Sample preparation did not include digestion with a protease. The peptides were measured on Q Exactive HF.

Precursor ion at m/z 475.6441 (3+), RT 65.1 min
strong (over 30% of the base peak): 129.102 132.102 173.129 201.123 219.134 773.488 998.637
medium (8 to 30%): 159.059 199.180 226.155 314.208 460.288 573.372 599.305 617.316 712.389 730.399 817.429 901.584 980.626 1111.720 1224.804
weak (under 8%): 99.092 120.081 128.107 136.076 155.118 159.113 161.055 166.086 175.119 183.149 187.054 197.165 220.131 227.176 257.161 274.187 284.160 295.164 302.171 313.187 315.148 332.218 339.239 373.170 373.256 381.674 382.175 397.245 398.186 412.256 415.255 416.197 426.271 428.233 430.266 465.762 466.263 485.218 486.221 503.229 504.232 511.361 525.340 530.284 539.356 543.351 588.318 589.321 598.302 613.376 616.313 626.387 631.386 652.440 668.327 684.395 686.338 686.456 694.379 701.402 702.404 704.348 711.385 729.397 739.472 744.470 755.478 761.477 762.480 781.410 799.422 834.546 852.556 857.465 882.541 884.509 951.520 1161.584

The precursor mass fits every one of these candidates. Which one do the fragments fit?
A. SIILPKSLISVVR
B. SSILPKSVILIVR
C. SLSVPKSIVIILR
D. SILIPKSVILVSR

A - SIILPKSLISVVR. In terms of matched b and y ions, the counts are 16 for A, 3 for B, 3 for C and 11 for D.

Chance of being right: 99%
What each peak is: {"a2": 173.129, "y1": 175.119, "int(II-CO)": 199.180, "b2": 201.123, "int(PK)": 226.155, "int(II)": 227.176, "y2-NH3": 257.161, "y2": 274.187, "int(PKS)": 313.187, "b3": 314.208, "int(LPK)": 339.239, "y3": 373.256, "int(LPKS)": 426.271, "y4": 460.288, "int(PKSLI)": 539.356, "y5": 573.372, "int(PKSLIS)": 626.387, "b6": 652.440, "y6": 686.456, "b7": 739.472, "y7-H2O": 755.478, "y7": 773.488, "b8-H2O": 834.546, "b8": 852.556, "y8": 901.584, "y9-H2O": 980.626, "y9": 998.637, "y10": 1111.720, "y11": 1224.804}